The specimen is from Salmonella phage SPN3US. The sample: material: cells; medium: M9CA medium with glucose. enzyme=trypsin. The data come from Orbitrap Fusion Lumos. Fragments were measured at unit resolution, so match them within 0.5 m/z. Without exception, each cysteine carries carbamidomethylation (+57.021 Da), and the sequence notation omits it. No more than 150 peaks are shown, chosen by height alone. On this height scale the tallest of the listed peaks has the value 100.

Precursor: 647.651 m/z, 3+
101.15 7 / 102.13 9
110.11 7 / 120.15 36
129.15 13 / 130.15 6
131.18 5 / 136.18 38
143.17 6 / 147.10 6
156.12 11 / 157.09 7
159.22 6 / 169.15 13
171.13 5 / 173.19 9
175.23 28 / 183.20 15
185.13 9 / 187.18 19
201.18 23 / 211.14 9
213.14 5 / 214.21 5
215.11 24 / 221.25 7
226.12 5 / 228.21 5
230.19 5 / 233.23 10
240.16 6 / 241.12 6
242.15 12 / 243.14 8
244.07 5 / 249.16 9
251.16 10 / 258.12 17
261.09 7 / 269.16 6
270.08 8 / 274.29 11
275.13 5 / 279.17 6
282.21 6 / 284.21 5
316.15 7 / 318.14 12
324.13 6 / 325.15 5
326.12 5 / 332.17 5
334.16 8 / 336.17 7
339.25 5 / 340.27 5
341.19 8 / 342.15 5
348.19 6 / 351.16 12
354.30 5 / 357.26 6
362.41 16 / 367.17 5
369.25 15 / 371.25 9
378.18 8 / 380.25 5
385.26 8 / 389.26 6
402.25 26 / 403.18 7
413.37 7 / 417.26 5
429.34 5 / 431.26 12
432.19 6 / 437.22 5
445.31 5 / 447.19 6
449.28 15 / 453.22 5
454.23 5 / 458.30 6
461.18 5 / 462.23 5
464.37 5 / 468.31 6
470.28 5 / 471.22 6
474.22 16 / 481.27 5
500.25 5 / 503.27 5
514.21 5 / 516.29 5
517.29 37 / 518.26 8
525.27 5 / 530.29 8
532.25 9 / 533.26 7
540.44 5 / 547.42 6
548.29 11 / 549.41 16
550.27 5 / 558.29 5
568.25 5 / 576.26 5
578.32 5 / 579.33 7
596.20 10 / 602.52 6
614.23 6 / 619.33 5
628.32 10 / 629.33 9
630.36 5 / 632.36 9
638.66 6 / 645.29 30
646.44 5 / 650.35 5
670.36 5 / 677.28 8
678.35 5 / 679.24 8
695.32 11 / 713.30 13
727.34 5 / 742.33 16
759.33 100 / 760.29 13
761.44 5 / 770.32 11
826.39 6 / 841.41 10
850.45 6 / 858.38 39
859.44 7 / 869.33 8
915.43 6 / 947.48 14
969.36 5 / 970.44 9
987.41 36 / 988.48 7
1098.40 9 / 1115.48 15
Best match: VDYSTFLQEVNQDQVR, 99%
Intensity explained: 42% | Cleavages seen: 12 of 15 | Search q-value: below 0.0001 | Precursor neutral mass: 1939.931 Da | Stretches of unproven order: V1-D2, S4-F6
Fragment ions:
- y1 +R, 175.23
- y2 +V, 274.29
- y3 +Q, 402.25
- y4 +D, 517.29
- y5 +Q, 645.29
- y6 +N, 759.33
- y7 +V, 858.38
- y8 +E, 987.41
- y9 +Q, 1115.48
- y9++, 558.29
- b2 +VD, 215.11
- b3 +Y, 378.18
- b6 +STF, 713.30
- b7 +L, 826.39
- b13++, 770.32
- y5-NH3, 628.32
- y6-NH3, 742.33
- y7-NH3, 841.41
- y8-NH3, 970.44
- y9-H2O++, 549.41
- b4-H2O, 447.19
- b5-H2O, 548.29
- b6-H2O, 695.32
- a2, 187.18
- immonium F, 120.15
- immonium Y, 136.18
- y3 13C, 403.18
- y4 13C, 518.26
- y5 13C, 646.44
- y6 13C, 760.29
- y7 13C, 859.44
- y8 13C, 988.48